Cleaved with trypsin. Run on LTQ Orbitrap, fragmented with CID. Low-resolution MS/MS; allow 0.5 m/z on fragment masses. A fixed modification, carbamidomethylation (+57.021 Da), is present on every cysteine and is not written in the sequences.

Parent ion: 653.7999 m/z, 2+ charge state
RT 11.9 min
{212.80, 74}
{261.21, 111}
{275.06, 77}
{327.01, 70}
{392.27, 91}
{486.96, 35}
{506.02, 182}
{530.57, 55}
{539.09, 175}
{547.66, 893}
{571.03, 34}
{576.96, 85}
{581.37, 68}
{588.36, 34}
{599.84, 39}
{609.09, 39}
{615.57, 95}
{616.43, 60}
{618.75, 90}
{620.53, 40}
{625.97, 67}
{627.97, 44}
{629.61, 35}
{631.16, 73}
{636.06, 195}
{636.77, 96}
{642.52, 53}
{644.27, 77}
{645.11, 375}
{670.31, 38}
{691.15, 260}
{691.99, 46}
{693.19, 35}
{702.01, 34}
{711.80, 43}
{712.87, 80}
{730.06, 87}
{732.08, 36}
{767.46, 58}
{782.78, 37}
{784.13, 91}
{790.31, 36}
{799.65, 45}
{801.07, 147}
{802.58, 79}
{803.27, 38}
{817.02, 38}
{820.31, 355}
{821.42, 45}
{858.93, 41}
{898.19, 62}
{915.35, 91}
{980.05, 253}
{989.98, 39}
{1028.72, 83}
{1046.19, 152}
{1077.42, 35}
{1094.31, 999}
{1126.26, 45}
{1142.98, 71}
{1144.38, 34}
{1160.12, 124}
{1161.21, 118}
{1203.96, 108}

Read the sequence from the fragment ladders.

Precursor: m/z 653.7999; charge: 2+; neutral mass: 1305.585 Da.

For the y series, read from the C-terminus and start from water plus a proton (19.018):
y2 261.21: +242.19 = a mass that would fit E + L/I, or K/Q + N
y3 392.27: +131.06 = M
y4 506.02: +113.75 = N
y5 576.96: +70.94 = A
y6 691.15: +114.19 = N
y7 820.31: +129.16 = E
y8 980.05: +159.74 = C(+57.02)
y9 1094.31: +114.26 = N
Last y ion to MH+: 212.28 = a mass that would fit D + P, or L/I + V

Series: b; read from: N-terminus; start: a proton (1.007):
b2 212.80: +211.79 = a mass that would fit D + P, or L/I + V
b3 327.01: +114.21 = N
b4 486.96: +159.95 = C(+57.02)
b6 730.06: +243.10 = a mass that would fit D + K/Q, or E + N, or G + W, or R + S
b7 801.07: +71.01 = A
b8 915.35: +114.28 = N
b9 1046.19: +130.84 = M
b10 1160.12: +113.93 = N
Final b -> MH+ less water: 128.46 = K/Q

These singly charged ions give only part of the sequence: <211.79>NCENANMN(K/Q).

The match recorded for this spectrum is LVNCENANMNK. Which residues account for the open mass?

LV accounts for the 211.79 gap (calc. 212.152).
The whole peptide comes to 1305.581 Da, against 1305.585 measured.

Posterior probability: 0.99
Fragment assignments: 1094.31 -> y9 | 547.66 -> y9^2 | 820.31 -> y7 | 691.15 -> y6 | 980.05 -> y8 | 506.02 -> y4 | 1046.19 -> b9 | 801.07 -> b7 | 1160.12 -> b10 | 261.21 -> y2 | 392.27 -> y3 | 915.35 -> b8 | 784.13 -> b7-NH3 | 730.06 -> b6 | 576.96 -> y5 | 212.80 -> b2 | 327.01 -> b3 | 898.19 -> b8-NH3 | 691.99 -> y6 iso1 | 821.42 -> y7 iso1 | 803.27 -> y7-NH3 | 486.96 -> b4